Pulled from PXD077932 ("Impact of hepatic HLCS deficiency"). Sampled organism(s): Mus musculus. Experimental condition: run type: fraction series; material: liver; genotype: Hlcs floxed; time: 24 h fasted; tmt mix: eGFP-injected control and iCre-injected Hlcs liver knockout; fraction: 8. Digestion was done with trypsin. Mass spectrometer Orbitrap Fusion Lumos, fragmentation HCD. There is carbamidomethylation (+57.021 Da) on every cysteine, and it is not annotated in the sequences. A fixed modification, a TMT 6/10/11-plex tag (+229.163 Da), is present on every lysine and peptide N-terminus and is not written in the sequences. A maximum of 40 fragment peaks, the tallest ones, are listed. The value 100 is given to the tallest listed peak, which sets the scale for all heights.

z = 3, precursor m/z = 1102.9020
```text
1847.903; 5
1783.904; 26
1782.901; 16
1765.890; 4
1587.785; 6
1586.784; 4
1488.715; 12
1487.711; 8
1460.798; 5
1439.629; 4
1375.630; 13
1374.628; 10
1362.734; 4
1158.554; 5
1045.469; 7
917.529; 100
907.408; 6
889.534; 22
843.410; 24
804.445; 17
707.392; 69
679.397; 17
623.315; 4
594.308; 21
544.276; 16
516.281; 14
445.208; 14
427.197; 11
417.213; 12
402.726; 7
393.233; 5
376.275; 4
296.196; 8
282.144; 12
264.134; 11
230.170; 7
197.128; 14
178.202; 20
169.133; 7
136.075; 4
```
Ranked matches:
1. YSGGLPLPPSYVPVVLSELSDHM[+15.9949]TFAER | 90%
Theoretical neutral mass: 3305.6845 Da; Error: -0.1 ppm; Explained intensity: 85%; Backbone bonds with an ion: 8 of 27; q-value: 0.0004; Source protein: UDP-glucuronosyltransferase (Ugt2b1, Q8R084); Species: Mus musculus; Order not fixed by the main ion series: S2-G4, P8-V12, P13-D21, H22-M23, T24-R28
Ion assignments: 623.32: y5, 907.41: y7 +HM[+15.9949], 393.23: b1 +Y, 594.31: b4 +SGG, 707.39: b5 +L, 804.45: b6 +P, 917.53: b7 +L, 1460.80: b12, 843.41: y7-CH4SO, 1045.47: y9-CH4SO, 1158.55: y10-CH4SO, 1374.63: y12-CH4SO, 1487.71: y13-CH4SO, 1586.78: y14-CH4SO, 1782.90: y16-CH4SO, 679.40: a5, 889.53: a7, 169.13: internal-VP-CO, 197.13: internal-VP, 264.13: internal-PPS-H2O, 282.14: internal-PPS, 296.20: internal-VPV, 445.21: internal-PPSY, 544.28: internal-PPSYV, 136.08: Imm-Y, 230.17: tag ion, 1375.63: y12-CH4SO 13C, 1488.72: y13-CH4SO 13C, 1587.79: y14-CH4SO 13C, 1783.90: y16-CH4SO 13C